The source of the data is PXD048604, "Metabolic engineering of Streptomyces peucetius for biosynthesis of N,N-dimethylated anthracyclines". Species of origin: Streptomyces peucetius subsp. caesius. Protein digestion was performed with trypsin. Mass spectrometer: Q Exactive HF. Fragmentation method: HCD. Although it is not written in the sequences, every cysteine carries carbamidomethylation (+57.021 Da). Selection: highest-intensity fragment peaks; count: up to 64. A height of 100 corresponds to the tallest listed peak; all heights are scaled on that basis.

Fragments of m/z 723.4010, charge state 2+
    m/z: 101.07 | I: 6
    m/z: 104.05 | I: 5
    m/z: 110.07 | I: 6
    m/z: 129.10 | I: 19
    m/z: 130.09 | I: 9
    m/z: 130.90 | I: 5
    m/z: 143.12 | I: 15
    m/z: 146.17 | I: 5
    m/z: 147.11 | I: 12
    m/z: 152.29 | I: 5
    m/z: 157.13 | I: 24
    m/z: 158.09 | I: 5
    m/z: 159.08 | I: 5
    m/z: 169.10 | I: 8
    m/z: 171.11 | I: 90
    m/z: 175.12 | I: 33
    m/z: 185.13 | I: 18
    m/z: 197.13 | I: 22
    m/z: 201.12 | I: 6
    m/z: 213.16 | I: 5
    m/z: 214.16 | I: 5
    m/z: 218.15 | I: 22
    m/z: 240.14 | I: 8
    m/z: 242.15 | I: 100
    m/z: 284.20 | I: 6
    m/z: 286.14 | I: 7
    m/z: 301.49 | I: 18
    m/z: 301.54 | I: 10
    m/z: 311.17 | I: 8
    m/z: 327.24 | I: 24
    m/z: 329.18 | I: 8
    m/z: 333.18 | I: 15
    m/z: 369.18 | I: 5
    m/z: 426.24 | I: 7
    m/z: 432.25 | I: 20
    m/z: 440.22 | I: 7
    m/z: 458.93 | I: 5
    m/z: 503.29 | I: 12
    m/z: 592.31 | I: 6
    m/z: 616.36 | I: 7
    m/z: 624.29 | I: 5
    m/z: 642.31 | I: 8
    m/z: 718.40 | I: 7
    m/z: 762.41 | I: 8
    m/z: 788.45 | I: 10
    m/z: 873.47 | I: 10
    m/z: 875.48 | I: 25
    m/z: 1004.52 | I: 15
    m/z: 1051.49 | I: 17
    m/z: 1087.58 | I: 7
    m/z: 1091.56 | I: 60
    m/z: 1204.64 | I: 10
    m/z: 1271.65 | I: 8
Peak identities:
- y1-H2O, 129.10
- y1-NH3, 130.09
- a2, 143.12
- y1, 147.11
- internal-AI-CO, 157.13
- internal-SA, 159.08
- b2, 171.11
- internal-AI, 185.13
- y2-NH3, 201.12
- a3, 214.16
- y2, 218.15
- b3, 242.15
- internal-LAV, 284.20
- internal-AVD, 286.14
- internal-GAIS, 329.18
- y3, 333.18
- y4, 432.25
- y5, 503.29
- y6, 616.36
- y8, 788.45
- y9, 875.48
- y10, 1004.52
- y11, 1091.56
- y12, 1204.64
Top hit: IGAISESATLAVDAK
Match probability: 0.99
Chemical formula: C62H108N16O23
Explained intensity: 66%
Backbone bonds with an ion: 12 of 14
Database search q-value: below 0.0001
Organism: Streptomyces peucetius
Neutral mass: 1444.787 Da